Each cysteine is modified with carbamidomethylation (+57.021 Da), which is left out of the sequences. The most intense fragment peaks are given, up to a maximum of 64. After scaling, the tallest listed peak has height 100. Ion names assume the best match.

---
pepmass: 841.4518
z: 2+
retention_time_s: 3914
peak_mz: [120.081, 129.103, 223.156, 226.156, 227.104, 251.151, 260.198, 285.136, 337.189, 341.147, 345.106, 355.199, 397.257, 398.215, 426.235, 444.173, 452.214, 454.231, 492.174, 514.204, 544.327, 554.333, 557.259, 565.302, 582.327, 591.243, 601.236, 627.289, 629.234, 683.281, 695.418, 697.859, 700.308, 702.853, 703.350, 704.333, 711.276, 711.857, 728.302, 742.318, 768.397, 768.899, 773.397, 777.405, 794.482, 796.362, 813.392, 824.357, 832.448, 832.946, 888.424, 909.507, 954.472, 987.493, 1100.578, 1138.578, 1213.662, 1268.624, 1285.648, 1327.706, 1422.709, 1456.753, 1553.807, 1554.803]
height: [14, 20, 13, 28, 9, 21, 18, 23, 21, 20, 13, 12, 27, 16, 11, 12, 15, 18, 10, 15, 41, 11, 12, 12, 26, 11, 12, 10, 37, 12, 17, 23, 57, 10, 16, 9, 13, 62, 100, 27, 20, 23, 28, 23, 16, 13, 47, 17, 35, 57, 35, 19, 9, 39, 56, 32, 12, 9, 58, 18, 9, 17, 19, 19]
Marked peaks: {"y2": 260.20, "y3": 397.26, "y4": 544.33, "y6": 773.40, "y7": 888.42, "y8": 987.49, "y9": 1100.58, "y10": 1213.66, "y11": 1327.71, "y12": 1456.75, "y13": 1553.81, "y13^2": 777.41, "b2": 226.16, "b3": 355.20, "b5": 582.33, "b6": 695.42, "b7": 794.48, "b8": 909.51, "b10": 1138.58, "b11": 1285.65, "b12": 1422.71, "b12^2": 711.86, "b13^2": 768.40, "y1-H2O": 129.10, "y13-NH3^2": 768.90, "b3-H2O": 337.19, "b4-NH3": 452.21, "b5-NH3": 565.30, "b11-NH3": 1268.62, "b12-H2O^2": 702.85, "b12-NH3^2": 703.35, "a5": 554.33, "prec-H2O^2": 832.45, "prec-NH3^2": 832.95, "internal HI-CO": 223.16, "internal PE": 227.10, "internal HI": 251.15, "internal FH": 285.14, "internal PEN": 341.15, "internal DND": 345.11, "internal VDND": 444.17, "internal PENI": 454.23, "internal DNDF": 492.17, "internal NDFH": 514.20, "imm F": 120.08, "y13 iso1": 1554.80}
Proposed peptide: KPENILVDNDFHIK, probability 99%
Mods: none; Molecular formula: C76H120N20O23; Theoretical neutral mass: 1680.8835 Da; Explained intensity: 71%; Bond coverage: 12 of 13; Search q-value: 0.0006; Species: Homo sapiens; Observed mass: 1680.889 Da; Order not fixed by the main ion series: N9-D10

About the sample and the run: Sampled organism(s): Homo sapiens. Conditions of this sample: strain: HEK293T; material: cells; genotype: overexpression of Flag-tagged human RIPK1; treatment: anti-Flag pull-down of Flag-RIPK1; extract: anti-Flag immunoprecipitate, in-gel tryptic digest. The protein sample was treated with trypsin for digestion. Fragmentation by HCD; spectra measured on Orbitrap Fusion.